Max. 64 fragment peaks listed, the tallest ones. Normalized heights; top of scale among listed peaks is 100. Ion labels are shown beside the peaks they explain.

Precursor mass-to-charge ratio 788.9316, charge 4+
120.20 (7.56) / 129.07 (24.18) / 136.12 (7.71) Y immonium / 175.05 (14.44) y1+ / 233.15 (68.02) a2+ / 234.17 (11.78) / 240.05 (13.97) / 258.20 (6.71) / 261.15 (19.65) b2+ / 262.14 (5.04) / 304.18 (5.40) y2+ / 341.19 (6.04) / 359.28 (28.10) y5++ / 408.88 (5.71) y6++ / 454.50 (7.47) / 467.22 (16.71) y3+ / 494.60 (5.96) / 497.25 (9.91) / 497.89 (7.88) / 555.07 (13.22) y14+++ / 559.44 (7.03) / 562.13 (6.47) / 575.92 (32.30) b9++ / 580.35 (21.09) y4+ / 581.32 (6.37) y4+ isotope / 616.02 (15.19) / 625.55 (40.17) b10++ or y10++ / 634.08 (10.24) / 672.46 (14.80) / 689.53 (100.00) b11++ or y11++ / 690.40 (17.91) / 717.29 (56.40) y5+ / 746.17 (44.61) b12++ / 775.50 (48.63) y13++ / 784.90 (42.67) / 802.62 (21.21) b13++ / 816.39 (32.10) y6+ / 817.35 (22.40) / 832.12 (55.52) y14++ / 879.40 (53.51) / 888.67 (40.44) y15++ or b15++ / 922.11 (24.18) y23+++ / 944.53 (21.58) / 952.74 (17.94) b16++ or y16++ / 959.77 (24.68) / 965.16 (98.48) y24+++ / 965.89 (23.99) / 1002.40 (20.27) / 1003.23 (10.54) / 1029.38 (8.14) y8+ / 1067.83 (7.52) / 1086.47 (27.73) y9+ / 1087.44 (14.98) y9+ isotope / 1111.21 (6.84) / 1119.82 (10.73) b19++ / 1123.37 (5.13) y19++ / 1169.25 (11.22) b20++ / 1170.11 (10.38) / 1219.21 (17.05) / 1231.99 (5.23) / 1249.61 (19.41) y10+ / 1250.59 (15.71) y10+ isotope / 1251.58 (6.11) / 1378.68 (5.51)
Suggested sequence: FIEKPRHIEVQILGDKYGNVVHLYER
Certainty: near certain
PTMs: none | Chemical formula: C145H226N40O39 | Monoisotopic mass: 3151.6931 Da | Mass error: +1.3 ppm | Explained intensity: 67% | Backbone bonds with an ion: 16 of 25 | Observed mass: 3151.697 Da

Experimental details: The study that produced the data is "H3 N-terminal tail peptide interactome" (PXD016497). The sample is from Xenopus laevis. Sample conditions: material: egg extract; extract: biotinylated H3.3 N-terminal tail peptide pull-down, streptavidin beads. Cleavage enzyme: trypsin. How were the spectra acquired? On Orbitrap Fusion, using HCD. Fragment masses are of low resolution, good to about 0.5 m/z.